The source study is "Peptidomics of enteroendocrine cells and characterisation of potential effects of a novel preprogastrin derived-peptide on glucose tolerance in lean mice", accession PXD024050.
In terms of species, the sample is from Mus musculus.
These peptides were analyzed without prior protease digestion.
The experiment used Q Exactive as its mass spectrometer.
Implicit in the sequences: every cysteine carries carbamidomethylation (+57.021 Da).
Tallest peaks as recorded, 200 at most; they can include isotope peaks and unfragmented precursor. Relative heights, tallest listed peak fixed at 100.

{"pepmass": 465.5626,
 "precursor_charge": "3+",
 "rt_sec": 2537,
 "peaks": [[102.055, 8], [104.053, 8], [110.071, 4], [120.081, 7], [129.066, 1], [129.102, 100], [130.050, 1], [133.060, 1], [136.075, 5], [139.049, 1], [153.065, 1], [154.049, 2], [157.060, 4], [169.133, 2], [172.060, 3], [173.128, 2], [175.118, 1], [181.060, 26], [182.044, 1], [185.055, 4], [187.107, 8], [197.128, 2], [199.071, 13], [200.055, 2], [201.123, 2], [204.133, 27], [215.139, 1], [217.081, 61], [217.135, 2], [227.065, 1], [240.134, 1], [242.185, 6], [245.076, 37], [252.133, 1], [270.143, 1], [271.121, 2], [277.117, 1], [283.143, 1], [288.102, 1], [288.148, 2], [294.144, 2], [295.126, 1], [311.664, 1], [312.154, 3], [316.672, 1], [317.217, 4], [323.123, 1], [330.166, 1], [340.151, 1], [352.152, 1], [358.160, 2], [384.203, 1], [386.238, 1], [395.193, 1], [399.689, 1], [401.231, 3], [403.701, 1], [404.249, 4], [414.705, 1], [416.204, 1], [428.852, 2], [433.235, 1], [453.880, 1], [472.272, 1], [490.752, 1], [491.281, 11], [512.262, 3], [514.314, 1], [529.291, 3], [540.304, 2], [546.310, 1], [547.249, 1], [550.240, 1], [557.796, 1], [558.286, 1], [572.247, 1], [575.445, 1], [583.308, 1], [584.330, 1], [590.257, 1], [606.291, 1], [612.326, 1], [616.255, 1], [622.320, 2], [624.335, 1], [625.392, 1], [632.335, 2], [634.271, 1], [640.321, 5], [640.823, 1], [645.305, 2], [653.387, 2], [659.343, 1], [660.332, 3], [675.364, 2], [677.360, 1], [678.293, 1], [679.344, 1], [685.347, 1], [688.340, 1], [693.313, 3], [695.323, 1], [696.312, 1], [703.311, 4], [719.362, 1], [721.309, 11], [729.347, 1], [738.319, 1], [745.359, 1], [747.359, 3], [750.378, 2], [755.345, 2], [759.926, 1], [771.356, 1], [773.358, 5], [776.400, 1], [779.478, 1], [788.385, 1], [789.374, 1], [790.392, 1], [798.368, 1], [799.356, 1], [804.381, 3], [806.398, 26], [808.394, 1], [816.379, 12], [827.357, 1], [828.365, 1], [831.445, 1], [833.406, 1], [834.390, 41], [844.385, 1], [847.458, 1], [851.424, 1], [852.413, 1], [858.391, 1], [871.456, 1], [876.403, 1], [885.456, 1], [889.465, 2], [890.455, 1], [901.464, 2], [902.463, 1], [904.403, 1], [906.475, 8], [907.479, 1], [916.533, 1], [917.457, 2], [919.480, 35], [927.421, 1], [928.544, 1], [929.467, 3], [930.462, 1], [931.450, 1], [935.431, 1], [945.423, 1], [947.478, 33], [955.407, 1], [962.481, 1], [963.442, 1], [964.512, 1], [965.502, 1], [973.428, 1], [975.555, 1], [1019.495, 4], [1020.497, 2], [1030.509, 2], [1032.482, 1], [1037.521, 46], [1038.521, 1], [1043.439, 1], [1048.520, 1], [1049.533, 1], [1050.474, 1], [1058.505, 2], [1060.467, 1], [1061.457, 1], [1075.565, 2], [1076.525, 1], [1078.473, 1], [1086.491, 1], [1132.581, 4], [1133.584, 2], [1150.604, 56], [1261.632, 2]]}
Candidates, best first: {"DEIMRAGMSSLKG": 0.99}
PTMs: none; Formula: C56H99N17O20S2; Calculated monoisotopic mass: 1393.6694 Da; Precursor mass error: -2.4 ppm; Matched intensity: 41%; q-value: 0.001; Source protein: T-complex protein 1 subunit zeta (Cct6a, P80317); Position in protein: 519-531; Observed mass: 1393.666 Da
Peak identities:
  204.133 y2
  317.217 y3
  404.249 y4
  491.281 y5
  622.320 y6
  311.664 y6(2+)
  679.344 y7
  750.378 y8
  906.475 y9
  1037.521 y10
  1150.604 y11
  640.321 y12(2+)
  245.076 b2
  358.160 b3
  645.305 b5
  773.358 b7
  904.403 b8
  187.107 y2-NH3
  386.238 y4-H2O
  1261.632 y12-H2O
  227.065 b2-H2O
  340.151 b3-H2O
  755.345 b7-H2O
  973.428 b9-H2O
  217.081 a2
  330.166 a3
  745.359 a7
  876.403 a8
  129.066 internal-AG
  173.128 internal-SL-CO
  201.123 internal-SL
  242.185 internal-LK
  288.148 internal-MR
  401.231 internal-IMR
  416.204 internal-MRAG
  472.272 internal-IMRA
  102.055 imm E
  104.053 imm M
  640.823 y12(2+)+i
  907.479 y9+i
  1038.521 y10+i